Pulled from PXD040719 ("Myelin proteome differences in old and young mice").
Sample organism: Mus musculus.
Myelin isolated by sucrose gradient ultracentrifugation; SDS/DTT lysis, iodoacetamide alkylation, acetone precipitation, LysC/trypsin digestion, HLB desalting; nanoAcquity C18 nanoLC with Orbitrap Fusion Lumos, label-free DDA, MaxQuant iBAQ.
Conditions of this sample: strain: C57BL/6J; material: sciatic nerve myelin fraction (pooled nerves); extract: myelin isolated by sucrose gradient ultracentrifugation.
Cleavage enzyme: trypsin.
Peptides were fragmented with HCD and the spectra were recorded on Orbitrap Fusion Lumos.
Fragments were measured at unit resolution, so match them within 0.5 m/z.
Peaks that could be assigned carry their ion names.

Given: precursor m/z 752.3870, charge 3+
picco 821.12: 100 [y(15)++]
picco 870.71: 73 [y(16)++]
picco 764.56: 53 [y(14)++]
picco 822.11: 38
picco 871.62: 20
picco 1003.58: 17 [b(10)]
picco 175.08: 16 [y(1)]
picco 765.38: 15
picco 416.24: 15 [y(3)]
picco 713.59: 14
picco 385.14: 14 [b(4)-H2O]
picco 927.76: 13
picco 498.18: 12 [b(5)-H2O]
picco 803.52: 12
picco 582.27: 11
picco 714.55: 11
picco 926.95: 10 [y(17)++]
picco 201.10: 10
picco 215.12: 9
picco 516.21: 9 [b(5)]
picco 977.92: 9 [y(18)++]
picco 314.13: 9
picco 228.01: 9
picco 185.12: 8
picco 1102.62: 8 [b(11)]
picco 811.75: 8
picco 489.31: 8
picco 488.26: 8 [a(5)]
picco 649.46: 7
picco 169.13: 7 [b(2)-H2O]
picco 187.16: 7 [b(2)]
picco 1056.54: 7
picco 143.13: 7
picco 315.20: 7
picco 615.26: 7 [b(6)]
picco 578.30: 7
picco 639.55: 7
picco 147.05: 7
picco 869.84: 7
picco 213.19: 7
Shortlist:
1) EGDTLVLTCAVTGNPRPN[+0.9840]QIR [0.70]
2) EGDTLVLTCAVTGN[+0.9840]PRPNQIR [0.15]
The fragments leave the site open.
Protein match: Cell adhesion molecule 4 (Cadm4, Q8R464)
Measured neutral mass: 2254.139 Da